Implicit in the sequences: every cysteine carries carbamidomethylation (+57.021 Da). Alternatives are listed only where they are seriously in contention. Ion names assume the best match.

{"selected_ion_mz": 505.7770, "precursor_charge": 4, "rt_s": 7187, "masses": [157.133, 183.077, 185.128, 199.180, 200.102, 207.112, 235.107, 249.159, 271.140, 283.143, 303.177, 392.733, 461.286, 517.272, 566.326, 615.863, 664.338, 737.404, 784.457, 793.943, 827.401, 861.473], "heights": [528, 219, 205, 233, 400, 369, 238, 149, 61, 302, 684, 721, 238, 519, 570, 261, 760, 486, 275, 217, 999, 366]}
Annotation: [(461.286, "y4"), (861.473, "y8"), (566.326, "y11^2"), (615.863, "y12^2"), (737.404, "y14^2"), (793.943, "y15^2"), (200.102, "b2"), (271.140, "b3"), (183.077, "b2-17"), (664.338, "b13-18^2"), (157.133, "internal IA-28"), (185.128, "internal IA"), (207.112, "internal AY-28"), (235.107, "internal AY")]
Best candidate: AQAYINEVAAKGETIASRK 90%
Modifications: none
Elemental formula: C87H146N26O29
Share of listed intensity explained: 56%
Cleavages seen: 8 of 18
Precursor neutral mass: 2019.079 Da
Residues whose order the peaks leave open: A1-Q2, N6-E7, A9-K11, G12-I15, A16-K19

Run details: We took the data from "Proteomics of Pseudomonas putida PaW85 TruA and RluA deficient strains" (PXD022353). Taxon: Pseudomonas putida KT2440. Experimental condition: strain: PaW85 (KT2440 isogenic); material: whole cells; genotype: wild type; medium: M9 glucose + casamino acids; time: mid-log phase. The peptides come from proteins digested with trypsin. Measured on LTQ Orbitrap XL.